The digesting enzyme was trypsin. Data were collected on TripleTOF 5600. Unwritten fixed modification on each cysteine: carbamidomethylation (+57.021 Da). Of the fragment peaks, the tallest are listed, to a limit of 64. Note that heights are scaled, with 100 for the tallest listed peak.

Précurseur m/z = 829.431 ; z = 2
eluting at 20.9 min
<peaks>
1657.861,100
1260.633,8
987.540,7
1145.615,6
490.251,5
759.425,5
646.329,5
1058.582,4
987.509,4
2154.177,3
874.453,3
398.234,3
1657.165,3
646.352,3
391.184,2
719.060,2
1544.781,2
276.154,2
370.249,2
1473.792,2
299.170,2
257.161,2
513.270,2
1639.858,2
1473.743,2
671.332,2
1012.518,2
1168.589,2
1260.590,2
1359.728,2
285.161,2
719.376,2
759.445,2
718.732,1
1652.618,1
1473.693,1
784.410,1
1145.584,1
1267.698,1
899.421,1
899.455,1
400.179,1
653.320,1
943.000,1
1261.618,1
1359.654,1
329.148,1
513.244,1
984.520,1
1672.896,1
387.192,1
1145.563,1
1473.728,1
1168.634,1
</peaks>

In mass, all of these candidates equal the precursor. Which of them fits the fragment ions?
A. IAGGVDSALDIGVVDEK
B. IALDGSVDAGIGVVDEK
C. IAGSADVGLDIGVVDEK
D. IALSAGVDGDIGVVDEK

Best fit: A
b and y ions matched to peaks: 21 for A, 11 for B, 15 for C and 14 for D.

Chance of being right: 0.99
Fragment assignments:
y(2)	276.154
b(4)	299.170
internal-GGVD	329.148
y(3)	391.184
b(5)	398.234
y(4)	490.251
b(6)	513.270
y(6)	646.352
b(8)-H2O	653.320
b(8)	671.332
y(7)	759.425
b(9)	784.410
y(8)	874.453
b(10)	899.455
y(9)	987.540
b(11)	1012.518
y(10)	1058.582
y(11)	1145.615
b(13)	1168.634
y(12)	1260.633
b(14)	1267.698
y(15)	1473.743
y(16)	1544.781
precursor	1657.861